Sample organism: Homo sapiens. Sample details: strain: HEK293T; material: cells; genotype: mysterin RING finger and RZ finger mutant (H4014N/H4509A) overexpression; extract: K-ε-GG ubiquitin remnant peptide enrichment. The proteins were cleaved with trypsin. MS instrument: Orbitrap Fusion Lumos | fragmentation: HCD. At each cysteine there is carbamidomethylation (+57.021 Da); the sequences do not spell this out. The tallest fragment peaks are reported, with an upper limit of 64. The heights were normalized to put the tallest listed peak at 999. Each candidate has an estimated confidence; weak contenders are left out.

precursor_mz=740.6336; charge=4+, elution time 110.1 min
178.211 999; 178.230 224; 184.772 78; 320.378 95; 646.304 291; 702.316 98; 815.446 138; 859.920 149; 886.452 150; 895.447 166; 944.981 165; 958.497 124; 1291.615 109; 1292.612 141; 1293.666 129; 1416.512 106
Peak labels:
646.304: y12++
895.447: y17++
944.981: y18++
886.452: y17-H2O++
859.920: y16++
1292.612: y12 13C
958.497: b9
1291.615: y12
Interpretation: GVCTGWLALLVASVLQPNIHASHEDSGK
Assignment confidence: low
Neutral mass: 2958.505 Da